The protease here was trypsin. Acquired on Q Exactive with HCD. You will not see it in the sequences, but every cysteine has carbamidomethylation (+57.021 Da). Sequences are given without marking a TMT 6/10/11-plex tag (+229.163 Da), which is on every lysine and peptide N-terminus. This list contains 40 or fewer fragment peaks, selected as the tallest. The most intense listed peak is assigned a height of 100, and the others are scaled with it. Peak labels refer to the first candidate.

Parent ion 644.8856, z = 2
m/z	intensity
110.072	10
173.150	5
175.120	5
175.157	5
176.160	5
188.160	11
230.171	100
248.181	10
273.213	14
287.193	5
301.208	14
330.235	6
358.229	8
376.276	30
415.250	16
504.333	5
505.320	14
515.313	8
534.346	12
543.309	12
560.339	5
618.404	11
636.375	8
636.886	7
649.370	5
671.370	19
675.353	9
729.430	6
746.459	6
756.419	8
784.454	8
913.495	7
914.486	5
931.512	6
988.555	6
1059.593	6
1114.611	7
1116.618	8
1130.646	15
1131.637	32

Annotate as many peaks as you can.
  230.171 cleaved tag
  376.276 y1
  671.370 b4
  415.250 b2
  273.213 a1
  301.208 b1
  505.320 y2
  543.309 b3
  618.404 y3
  636.375 precursor-NH3^2
  515.313 a3
  784.454 b5
  913.495 b6
  746.459 y4
  988.555 y6
  729.430 y4-NH3

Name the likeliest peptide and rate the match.
ANQQLEK (0.99)